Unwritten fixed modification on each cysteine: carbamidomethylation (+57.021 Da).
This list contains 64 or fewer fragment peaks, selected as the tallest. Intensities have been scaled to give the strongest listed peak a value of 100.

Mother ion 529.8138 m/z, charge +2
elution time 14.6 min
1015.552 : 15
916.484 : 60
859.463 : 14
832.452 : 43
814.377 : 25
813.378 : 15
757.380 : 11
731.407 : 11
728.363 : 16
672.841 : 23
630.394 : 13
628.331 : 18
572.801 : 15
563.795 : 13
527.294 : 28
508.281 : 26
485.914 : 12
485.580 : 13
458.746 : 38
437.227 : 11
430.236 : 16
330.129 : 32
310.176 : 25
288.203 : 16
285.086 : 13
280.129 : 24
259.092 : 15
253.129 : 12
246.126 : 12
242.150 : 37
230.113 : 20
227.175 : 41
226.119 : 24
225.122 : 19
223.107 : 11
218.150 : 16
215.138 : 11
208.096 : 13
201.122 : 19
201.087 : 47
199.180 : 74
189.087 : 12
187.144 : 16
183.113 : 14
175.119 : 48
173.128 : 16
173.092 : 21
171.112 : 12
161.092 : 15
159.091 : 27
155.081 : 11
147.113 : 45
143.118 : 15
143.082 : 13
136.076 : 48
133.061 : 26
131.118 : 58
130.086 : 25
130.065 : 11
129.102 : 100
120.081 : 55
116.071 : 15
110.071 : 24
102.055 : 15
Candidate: ILTNNATIAK
Probability: 90%
Mods: none
Formula: C46H83N13O15
Calculated mass: 1057.6132 Da
Mass error: -0.1 ppm
Intensity explained: 24%
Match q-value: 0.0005
Precursor neutral mass: 1057.613 Da
Fragment annotation: y1-H2O (129.102) | y1-NH3 (130.086) | y1 (147.113) | a2 (199.180) | y2-NH3 (201.122) | y2 (218.150) | b2 (227.175) | y7 (731.407) | y8 (832.452)
Probable co-eluting peptide: LQAEEVGGGDKEVVR, 3+, precursor 529.28. Ions: y1 (175.119) | b2 (242.150) | y5 (630.394) | y8 (859.463) | y9 (916.484) | y10 (1015.552)

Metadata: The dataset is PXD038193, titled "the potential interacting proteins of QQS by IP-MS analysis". Sample origin: Arabidopsis thaliana. Conditions of this sample: material: anthers; time: flower stage 12-15; genotype: wild type; extract: anti-FLAG immunoprecipitation. Proteins were digested with trypsin. Measured on LTQ (HCD).